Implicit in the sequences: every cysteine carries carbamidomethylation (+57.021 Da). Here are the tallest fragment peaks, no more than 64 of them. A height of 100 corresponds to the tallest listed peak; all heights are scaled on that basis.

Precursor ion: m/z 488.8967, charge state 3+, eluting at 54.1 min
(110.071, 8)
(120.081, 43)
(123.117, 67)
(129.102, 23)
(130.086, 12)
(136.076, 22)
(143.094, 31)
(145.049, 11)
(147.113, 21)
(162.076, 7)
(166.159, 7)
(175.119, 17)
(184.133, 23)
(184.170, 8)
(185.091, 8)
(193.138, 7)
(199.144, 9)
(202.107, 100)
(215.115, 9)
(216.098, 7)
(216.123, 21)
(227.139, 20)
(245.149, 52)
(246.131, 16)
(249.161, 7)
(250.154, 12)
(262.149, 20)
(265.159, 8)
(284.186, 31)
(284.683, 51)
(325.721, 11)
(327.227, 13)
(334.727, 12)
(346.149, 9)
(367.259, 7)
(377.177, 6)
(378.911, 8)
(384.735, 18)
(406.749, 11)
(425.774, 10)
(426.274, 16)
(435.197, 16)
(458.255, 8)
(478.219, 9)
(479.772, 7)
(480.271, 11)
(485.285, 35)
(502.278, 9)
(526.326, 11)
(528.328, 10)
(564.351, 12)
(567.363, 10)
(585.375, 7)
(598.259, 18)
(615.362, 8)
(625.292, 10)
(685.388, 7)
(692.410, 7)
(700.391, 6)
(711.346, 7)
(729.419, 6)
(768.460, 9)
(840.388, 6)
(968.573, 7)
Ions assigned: imm. F = 120.081, imm. Y = 136.076, y1 = 175.119, y2 = 262.149, y3 = 377.177, b3 = 435.197, y4 = 478.219, b4 = 598.259, y5 = 625.292, b5 = 711.346, b6 = 840.388
What it could be:
- RYDYLEFTDSR (99%)
Formula: C65H93N17O22 | Error: +0.1 ppm | Cleavages seen: 8 of 10 | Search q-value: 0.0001 | Protein match: Zinc finger ZZ-type and EF-hand domain-containing protein 1 (Zzef1, Q5SSH7) | Organism: Mus musculus | Neutral mass: 1463.668 Da | Order not shown by the fragments: R1-D3

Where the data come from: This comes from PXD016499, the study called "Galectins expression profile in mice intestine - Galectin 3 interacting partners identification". The sample derives from Mus musculus. The sample: strain: C57BL/6; material: jejunum enterocytes. Protease used: trypsin. Peptide fragmentation: HCD.